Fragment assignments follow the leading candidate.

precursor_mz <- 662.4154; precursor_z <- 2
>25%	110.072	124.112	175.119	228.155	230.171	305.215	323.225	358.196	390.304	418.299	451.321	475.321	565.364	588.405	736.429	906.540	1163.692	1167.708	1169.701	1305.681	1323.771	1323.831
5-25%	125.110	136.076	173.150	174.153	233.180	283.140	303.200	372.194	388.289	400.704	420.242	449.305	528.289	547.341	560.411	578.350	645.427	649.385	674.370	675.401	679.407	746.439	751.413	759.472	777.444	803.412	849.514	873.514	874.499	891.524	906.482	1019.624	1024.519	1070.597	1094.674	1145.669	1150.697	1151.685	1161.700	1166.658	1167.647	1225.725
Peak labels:
mz,ion
418.299,b1+
305.215,intact tag
1323.831,prec+
390.304,a1+
475.321,b2+
906.540,y6+
451.321,y1+
736.429,y4+
588.405,b3+
565.364,y2+
560.411,a3+
759.472,b5+
645.427,b4+
873.514,b6+
679.407,y3+
849.514,y5+
Candidate: (+304.21)-LGLGNNK(+304.21) 0.99
Modified residues: a TMTpro tag on the N-terminus and a TMTpro tag on K7
Chemical formula: C46[13C]14H104N12[15N]4O16
Calculated monoisotopic mass: 1322.8167 Da
Error: -0.4 ppm
Species: Homo sapiens
Neutral mass: 1322.816 Da

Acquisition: Organism of origin: Homo sapiens. The study seeks molecular signatures of myocardial recovery (reverse remodeling) after left ventricular assist device support in heart failure. Paired pre- and post-LVAD myocardial samples from responders and non-responders, plus non-failing control hearts, were profiled by RNA-seq and TMT proteomics and phosphoproteomics, with follow-up in rodent cardiomyocytes and engineered heart tissues. The peptides result from digestion with trypsin. Acquired on Q Exactive HF-X. Fragment m/z values are singly charged equivalents where a charge could be assigned, and as recorded otherwise.